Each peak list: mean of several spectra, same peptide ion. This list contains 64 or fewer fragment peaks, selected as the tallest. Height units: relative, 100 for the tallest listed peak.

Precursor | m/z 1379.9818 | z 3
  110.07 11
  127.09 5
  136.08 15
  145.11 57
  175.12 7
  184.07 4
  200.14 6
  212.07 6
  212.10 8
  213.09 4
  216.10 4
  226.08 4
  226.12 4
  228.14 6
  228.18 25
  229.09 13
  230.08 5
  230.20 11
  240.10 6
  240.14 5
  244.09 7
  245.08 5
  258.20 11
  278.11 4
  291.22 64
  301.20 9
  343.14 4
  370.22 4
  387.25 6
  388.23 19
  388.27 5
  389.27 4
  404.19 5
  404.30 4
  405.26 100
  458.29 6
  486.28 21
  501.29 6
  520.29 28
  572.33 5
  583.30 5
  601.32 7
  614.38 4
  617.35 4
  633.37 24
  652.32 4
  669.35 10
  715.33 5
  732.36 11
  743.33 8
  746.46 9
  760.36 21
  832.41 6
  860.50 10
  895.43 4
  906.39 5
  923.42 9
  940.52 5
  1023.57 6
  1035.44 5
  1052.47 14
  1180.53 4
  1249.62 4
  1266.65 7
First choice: (+144.10)-LNNNC(+57.02)YEQDDDEQTLFDNNK(+144.10)INEYNILDNK(+144.10) - 99%
Formula: C167[13C]9H269N46[15N]3O64S
Monoisotopic mass: 4136.9235 Da
Bonds covered: 15 of 29
Order not fixed by the main ion series: N4-C5, D9-D17, N18-I21, N22-E23
Peak identities: 136.08 [immonium Y], 145.11 [cleaved tag], 200.14 [int(IN-CO)], 216.10 [int(QD-CO)], 228.14 [int(IN)], 229.09 [int(NN)], 230.08 [int(DN)], 230.20 [a1], 244.09 [int(QD)], 245.08 [int(DE)], 258.20 [b1], 278.11 [int(YN)], 291.22 [y1], 343.14 [int(NNN)], 387.25 [y2-H2O], 388.23 [y2-NH3], 405.26 [y2], 458.29 [a3], 486.28 [b3], 501.29 [int(NNK(+144.10))], 520.29 [y3], 583.30 [b4-NH3], 614.38 [int(NNK(+144.10)I)], 633.37 [y4], 732.36 [a5], 743.33 [b5-NH3], 746.46 [y5], 760.36 [b5], 860.50 [y6], 895.43 [a6], 906.39 [b6-NH3], 923.42 [b6], 940.52 [y13^2], 1023.57 [y7], 1035.44 [b7-NH3], 1052.47 [b7], 1180.53 [b8], 1249.62 [y9-NH3], 1266.65 [y9]

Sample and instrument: The sample comes from Plasmodium falciparum. Fragmentation method: HCD.